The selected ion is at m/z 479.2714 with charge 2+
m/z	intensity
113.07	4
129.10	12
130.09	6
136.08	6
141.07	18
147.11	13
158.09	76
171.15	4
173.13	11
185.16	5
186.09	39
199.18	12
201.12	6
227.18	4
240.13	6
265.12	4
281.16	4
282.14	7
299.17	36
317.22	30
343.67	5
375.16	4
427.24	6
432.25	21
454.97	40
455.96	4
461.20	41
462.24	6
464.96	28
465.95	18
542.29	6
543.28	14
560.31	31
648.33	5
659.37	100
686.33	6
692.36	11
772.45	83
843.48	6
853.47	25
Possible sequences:
1) NALVQDGIK [0.99]
PTMs: none
Chemical formula: C41H72N12O14
Matched intensity: 63%
Protein: Interleukin-1 receptor type 1 (IL1R1, P14778)
Organism: Homo sapiens
Residues whose order the peaks leave open: G7-I8
Assigned peaks: 129.10 -> y1-H2O; 130.09 -> y1-NH3; 147.11 -> y1; 158.09 -> a2; 186.09 -> b2; 281.16 -> b3-H2O; 282.14 -> b3-NH3; 299.17 -> b3; 317.22 -> y3; 432.25 -> y4; 542.29 -> y5-H2O; 543.28 -> y5-NH3; 560.31 -> y5; 659.37 -> y6; 772.45 -> y7; 843.48 -> y8

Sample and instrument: Sample source (organism): Homo sapiens. Fragmentation method: HCD.